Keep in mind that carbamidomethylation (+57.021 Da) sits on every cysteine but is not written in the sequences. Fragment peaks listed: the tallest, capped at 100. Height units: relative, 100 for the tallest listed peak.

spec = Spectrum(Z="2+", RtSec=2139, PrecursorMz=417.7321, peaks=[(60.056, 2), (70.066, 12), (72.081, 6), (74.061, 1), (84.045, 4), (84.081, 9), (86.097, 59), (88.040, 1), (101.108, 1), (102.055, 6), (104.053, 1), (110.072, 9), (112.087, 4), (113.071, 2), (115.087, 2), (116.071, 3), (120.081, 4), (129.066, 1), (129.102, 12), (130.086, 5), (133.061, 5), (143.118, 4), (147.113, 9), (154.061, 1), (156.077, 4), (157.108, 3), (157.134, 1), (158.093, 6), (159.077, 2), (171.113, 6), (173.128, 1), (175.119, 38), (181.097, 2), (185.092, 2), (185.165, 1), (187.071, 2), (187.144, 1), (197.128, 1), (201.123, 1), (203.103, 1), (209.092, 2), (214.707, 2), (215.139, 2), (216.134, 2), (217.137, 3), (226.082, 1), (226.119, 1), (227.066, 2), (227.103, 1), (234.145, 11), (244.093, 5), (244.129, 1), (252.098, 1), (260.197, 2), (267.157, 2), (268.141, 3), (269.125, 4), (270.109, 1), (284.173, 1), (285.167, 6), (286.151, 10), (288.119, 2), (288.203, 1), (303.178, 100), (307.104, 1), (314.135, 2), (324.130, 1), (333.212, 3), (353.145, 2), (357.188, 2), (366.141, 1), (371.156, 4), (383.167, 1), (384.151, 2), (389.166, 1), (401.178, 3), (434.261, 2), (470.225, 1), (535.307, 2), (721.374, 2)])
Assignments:
m/z 147.11: y1 +K
m/z 234.15: y2 +S
m/z 333.21: y3 +V
m/z 434.26: y4 +T
m/z 535.31: y5 +T
m/z 721.37: y7 +GE
m/z 171.11: b2 +LG
m/z 129.10: y1-H2O
m/z 130.09: y1-NH3
m/z 216.13: y2-H2O
m/z 143.12: a2
m/z 270.11: int(GET-H2O)
m/z 288.12: int(GET)
m/z 389.17: int(GETT)
m/z 72.08: imm V
m/z 74.06: imm T
m/z 84.05: imm E-H2O
m/z 84.08: imm K-NH3
m/z 86.10: imm L/I
m/z 101.11: imm K
m/z 102.06: imm E
Top hit: LGETTVSK (99%)
Elemental formula: C35H63N9O14
Calculated monoisotopic mass: 833.4494 Da
Matched intensity: 34%
Backbone bonds with an ion: 7 of 7
Precursor neutral mass: 833.450 Da
Order not shown by the fragments: none

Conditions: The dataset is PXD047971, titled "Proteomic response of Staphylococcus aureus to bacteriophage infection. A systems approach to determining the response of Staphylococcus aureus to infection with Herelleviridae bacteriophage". The sample material stems from Staphylococcus aureus. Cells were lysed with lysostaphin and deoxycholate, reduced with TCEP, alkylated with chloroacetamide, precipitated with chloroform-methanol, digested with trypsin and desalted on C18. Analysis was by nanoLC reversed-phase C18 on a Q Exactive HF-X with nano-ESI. Cleaved with trypsin.